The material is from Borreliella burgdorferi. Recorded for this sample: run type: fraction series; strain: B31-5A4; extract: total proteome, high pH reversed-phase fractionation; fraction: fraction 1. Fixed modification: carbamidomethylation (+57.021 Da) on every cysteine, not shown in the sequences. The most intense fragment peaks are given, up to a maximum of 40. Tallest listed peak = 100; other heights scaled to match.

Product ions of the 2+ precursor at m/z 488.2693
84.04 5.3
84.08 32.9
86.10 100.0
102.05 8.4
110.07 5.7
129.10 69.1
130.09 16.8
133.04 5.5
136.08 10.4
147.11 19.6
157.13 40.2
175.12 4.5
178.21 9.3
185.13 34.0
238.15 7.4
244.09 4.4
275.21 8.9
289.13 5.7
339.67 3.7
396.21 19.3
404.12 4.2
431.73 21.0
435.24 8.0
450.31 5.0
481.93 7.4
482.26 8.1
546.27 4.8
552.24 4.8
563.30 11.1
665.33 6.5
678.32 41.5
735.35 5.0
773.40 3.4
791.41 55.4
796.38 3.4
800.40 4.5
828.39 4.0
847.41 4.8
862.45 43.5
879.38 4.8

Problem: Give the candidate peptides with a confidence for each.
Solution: IAIDQCKK
Reliability: 99%
Not ruled out: none in contention

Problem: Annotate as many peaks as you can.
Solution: 84.04 [immonium Q-NH3]; 84.08 [immonium K-NH3]; 86.10 [immonium L/I]; 129.10 [y1-H2O]; 130.09 [y1-NH3]; 133.04 [immonium C(cam)]; 147.11 [y1]; 157.13 [a2]; 185.13 [b2]; 244.09 [DQ internal]; 275.21 [y2]; 289.13 [CK internal]; 339.67 [y5 2+]; 396.21 [y6 2+]; 404.12 [DQC internal]; 431.73 [y7 2+]; 435.24 [y3]; 546.27 [y4-NH3]; 563.30 [y4]; 678.32 [y5]; 773.40 [y6-H2O]; 791.41 [y6]; 862.45 [y7]